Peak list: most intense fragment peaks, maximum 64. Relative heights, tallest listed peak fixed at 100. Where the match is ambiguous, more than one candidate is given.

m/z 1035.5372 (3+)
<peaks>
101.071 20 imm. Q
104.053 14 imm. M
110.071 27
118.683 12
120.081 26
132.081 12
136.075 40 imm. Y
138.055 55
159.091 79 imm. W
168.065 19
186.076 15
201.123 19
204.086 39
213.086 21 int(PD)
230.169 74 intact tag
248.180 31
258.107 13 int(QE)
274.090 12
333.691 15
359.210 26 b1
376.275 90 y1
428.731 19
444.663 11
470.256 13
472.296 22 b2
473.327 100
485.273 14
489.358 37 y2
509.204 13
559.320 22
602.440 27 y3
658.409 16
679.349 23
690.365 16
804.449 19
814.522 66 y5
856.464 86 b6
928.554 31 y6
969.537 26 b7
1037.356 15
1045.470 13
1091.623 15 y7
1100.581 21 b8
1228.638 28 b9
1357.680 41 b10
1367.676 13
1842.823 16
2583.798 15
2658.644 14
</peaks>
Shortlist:
- (+229.16)-ELPTADLMQEWGDAVQYNPDIIK(+229.16) [99%]
Modifications: a TMT 6/10/11-plex tag on the N-terminus and a TMT 6/10/11-plex tag on K23
Calculated monoisotopic mass: 3103.5942 Da
Matched intensity: 55%
Backbone bonds with an ion: 13 of 22
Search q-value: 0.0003
Protein: Complement component C8 beta chain (C8B, F1N102)
Taxon: Bos taurus
Measured neutral mass: 3103.590 Da

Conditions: Organism(s): Bos taurus. Recorded for this sample: strain: Holstein; material: blood plasma. Protein digestion was performed with trypsin. The mass spectrometer was Q Exactive Plus.